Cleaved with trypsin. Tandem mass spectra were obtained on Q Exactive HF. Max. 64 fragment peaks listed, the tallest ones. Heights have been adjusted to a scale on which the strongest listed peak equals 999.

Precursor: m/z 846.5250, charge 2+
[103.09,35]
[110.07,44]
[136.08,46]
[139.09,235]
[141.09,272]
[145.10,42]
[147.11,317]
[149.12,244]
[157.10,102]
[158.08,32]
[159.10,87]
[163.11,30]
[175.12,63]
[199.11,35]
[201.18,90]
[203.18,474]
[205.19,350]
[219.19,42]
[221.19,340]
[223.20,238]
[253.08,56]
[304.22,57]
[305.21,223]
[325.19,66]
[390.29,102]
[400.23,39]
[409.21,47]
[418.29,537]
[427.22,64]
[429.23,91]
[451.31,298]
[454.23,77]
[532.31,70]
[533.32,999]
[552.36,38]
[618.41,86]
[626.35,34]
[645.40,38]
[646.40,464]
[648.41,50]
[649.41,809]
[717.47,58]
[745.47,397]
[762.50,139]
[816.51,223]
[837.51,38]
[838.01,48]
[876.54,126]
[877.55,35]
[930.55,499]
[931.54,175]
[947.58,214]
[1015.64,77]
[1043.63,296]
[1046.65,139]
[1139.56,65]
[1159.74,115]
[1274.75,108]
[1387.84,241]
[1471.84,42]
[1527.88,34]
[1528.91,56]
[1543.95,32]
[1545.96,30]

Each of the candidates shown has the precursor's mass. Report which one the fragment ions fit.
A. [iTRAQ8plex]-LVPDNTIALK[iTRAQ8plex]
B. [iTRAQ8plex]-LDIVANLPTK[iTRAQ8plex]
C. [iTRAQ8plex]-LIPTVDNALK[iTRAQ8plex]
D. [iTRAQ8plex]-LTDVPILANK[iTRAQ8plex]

It's B: [iTRAQ8plex]-LDIVANLPTK[iTRAQ8plex]. The counts of b and y ions that match are 3 for A, 16 for B, 3 for C and 3 for D.

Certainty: very strong
Peaks accounted for: b2 533.32, y3 649.41, b1 418.29, b6 930.55, b3 646.40, b4 745.47, y1 451.31, b7 1043.63, b5 816.51, y6 947.58, y7 1046.65, y4 762.50, y5 876.54, y8 1159.74, y9 1274.75, a1 390.29, a3 618.41, a7 1015.64, NLP internal 325.19, precursor-NH3 2+ 838.01, precursor-H2O 2+ 837.51, y2 552.36